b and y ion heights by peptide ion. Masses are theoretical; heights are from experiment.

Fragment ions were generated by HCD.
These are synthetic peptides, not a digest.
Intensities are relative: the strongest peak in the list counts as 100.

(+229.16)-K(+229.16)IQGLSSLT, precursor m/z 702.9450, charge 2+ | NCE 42
120.066 5 y1
233.150 7 y2
443.300 100 b4^2
499.842 67 b5^2
543.358 77 b6^2
586.874 28 b7^2
587.428 22 b1
643.416 2 b8^2
700.512 7 b2
828.571 8 b3
885.592 11 b4
998.676 6 b5
1085.708 5 b6
1172.740 2 b7

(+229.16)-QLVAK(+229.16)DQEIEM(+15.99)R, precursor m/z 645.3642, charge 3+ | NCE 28
175.119 13 y1
322.154 33 y2
358.229 12 b1
471.313 7 b2
499.842 9 b5^2
557.355 71 b6^2
564.281 9 y4
570.381 8 b3
621.385 9 b7^2
682.856 5 y9^2
685.906 34 b8^2
732.390 7 y10^2
742.448 18 b9^2
788.932 9 y11^2
806.969 100 b10^2
821.382 12 y6
880.487 13 b11^2

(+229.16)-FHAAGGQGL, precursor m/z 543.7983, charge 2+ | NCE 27
132.102 3 y1
189.123 8 y2
317.182 6 y3
328.690 10 b4^2
357.200 9 b5^2
374.203 3 y4
377.239 5 b1
385.711 20 b6^2
431.225 6 y5
449.740 100 b7^2
478.251 86 b8^2
502.262 5 y6
514.298 19 b2
573.299 3 y7
585.335 20 b3
656.372 23 b4
710.358 2 y8
713.393 12 b5
770.415 18 b6
898.473 6 b7
955.495 2 b8

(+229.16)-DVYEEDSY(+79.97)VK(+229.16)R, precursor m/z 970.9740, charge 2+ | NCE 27
175.119 28 y1
345.197 58 b1
444.266 39 b2
532.377 6 y2
607.329 23 b3
736.371 27 b4
749.345 8 y9^2
798.879 55 y10^2
865.414 18 b5
874.475 5 y4
883.918 15 b10^2
961.507 91 y5
980.441 100 b6
1076.534 13 y6
1205.577 9 y7
1334.619 7 y8
1497.682 13 y9
1596.751 10 y10
1766.829 8 b10

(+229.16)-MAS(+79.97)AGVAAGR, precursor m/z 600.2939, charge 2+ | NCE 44
175.119 100 y1
232.140 20 y2
303.178 7 y3
361.211 34 b1
374.215 12 y4
432.248 12 b2
473.283 4 y5
530.305 12 y6
601.342 16 y7
727.305 7 b5

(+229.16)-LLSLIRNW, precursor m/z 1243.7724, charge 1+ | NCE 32
343.254 30 b1
456.338 48 b2
475.241 19 y3
543.370 53 b3
588.325 11 y4
656.454 100 b4
701.409 14 y5
769.539 93 b5
788.441 11 y6
901.525 10 y7
925.640 78 b6
1039.682 53 b7

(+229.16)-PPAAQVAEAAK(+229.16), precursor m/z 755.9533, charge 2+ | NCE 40
327.223 20 b1
376.276 100 y1
424.276 5 b2
447.313 64 y2
495.313 57 b3
518.350 81 y3
566.350 65 b4
647.393 37 y4
694.409 95 b5
718.430 64 y5
793.477 43 b6
817.498 33 y6
864.514 27 b7
945.557 15 y7
993.557 38 b8
1016.594 17 y8
1064.594 21 b9
1087.631 6 y9
1135.631 12 b10
1184.684 33 y10

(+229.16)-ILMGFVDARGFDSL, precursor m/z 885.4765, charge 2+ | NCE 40
132.102 4 y1
219.134 6 y2
343.254 100 b1
456.338 59 b2
587.379 24 b3
644.400 41 b4
694.352 5 y6
718.900 3 b11^2
765.389 70 y7
776.413 8 b12^2
791.469 32 b5
880.416 4 y8
890.537 7 b6
1005.564 24 b7
1076.601 5 b8
1183.574 6 y11
1314.615 13 y12
1427.699 9 y13

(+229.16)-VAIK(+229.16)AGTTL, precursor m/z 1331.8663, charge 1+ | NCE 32
329.239 14 b1
400.276 27 b2
513.360 33 b3
819.514 38 y6
870.618 100 b4
932.598 19 y7
941.655 57 b5
998.676 24 b6
1003.635 35 y8
1099.724 27 b7
1200.772 24 b8

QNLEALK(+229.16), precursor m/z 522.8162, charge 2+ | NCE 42
243.109 26 b2
356.193 8 b3
376.276 100 y1
489.360 62 y2
560.397 74 y3
689.440 37 y4
802.524 14 y5
916.567 2 y6